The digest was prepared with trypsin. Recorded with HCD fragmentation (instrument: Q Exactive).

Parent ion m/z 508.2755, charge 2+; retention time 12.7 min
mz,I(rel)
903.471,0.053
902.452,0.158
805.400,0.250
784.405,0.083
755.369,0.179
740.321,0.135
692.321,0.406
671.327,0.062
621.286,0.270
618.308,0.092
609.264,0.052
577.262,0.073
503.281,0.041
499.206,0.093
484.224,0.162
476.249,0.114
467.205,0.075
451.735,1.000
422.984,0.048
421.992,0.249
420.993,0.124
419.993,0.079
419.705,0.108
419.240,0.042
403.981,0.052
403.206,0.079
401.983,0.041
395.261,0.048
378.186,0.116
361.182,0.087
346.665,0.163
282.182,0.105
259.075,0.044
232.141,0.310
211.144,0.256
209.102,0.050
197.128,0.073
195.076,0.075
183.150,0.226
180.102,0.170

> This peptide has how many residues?
9 amino acid residues.

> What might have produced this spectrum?
- IPIAHHDGR	99%

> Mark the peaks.
y2 +GR at 232.141 | y4 +HD at 484.224 | y5 +H at 621.286 | y6 +A at 692.321 | y6(2+) at 346.665 | y7 +I at 805.400 | y7(2+) at 403.206 | y8 +P at 902.452 | y8(2+) at 451.735 | b2 +IP at 211.144 | b4 +IA at 395.261 | b7 +HHD at 784.405 | y4-NH3 at 467.205 | a2 at 183.150 | internal-AH at 209.102 | internal-PIA at 282.182 | internal-PIAH at 419.240 | internal-PIAHHD at 671.327

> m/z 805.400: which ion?
The ion y7 accounts for m/z 805.400: the last 7 residues (IAHHDGR), charge 1+.